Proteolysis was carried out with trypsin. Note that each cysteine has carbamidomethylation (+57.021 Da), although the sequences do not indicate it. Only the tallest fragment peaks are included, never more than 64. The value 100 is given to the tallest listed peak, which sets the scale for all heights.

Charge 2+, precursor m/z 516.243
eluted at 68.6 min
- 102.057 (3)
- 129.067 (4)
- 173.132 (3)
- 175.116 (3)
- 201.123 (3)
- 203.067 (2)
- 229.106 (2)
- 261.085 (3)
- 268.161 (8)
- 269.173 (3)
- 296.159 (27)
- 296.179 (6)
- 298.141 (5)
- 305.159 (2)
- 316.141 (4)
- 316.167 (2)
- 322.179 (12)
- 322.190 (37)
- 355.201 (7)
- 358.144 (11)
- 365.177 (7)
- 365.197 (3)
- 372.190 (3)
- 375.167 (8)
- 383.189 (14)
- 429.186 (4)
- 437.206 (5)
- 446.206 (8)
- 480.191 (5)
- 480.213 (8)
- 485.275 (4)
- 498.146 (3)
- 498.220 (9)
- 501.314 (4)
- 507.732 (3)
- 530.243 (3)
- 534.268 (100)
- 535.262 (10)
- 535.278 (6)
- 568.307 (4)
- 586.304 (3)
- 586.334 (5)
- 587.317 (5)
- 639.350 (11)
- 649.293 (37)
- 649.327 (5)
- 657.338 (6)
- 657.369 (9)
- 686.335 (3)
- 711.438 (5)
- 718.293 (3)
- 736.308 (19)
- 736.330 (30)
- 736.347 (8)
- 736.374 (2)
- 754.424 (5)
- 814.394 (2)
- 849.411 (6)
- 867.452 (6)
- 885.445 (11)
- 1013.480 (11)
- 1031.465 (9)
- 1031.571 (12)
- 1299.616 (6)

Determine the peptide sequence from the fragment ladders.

The precursor ion at m/z 516.243 carries charge 2+, so its neutral mass is 1030.471 Da.

Take water plus a proton (19.018) as the start and read the y series from the C-terminus:
y1 175.116: +156.098 = R
y2 322.190: +147.074 = F
y3 437.206: +115.016 = D
y4 534.268: +97.062 = P
y5 649.293: +115.025 = D
y6 736.330: +87.037 = S
y7 849.411: +113.081 = L/I
MH+ - last y ion: 182.07 = an unassigned stretch

b ions, from the N-terminus, starting at a proton (1.007):
b 296.159: +295.152 = an unassigned stretch
b 383.189: +87.030 = S
b 498.220: +115.031 = D

So far the sequence reads [gap 182.07]LSDPDFR, with masses in place of the unread parts. L stands for leucine or isoleucine, which have the same mass.

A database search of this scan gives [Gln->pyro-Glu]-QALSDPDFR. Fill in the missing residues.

[Gln->pyro-Glu]-QA accounts for the 182.07 gap (calc. 182.069).
Whole peptide: calculated 1030.472 Da, measured 1030.471.

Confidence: high
Fragment matches: 175.116: y1, 201.123: internal LS, 203.067: internal SD, 268.161: a3, 296.159: b3, 305.159: y2-NH3, 316.141: y5-H2O²⁺, 322.190: y2, 365.177: b4-H2O, 383.189: b4, 437.206: y3, 480.213: b5-H2O, 498.220: b5, 507.732: prec-NH3²⁺, 534.268: y4, 649.293: y5, 736.330: y6, 849.411: y7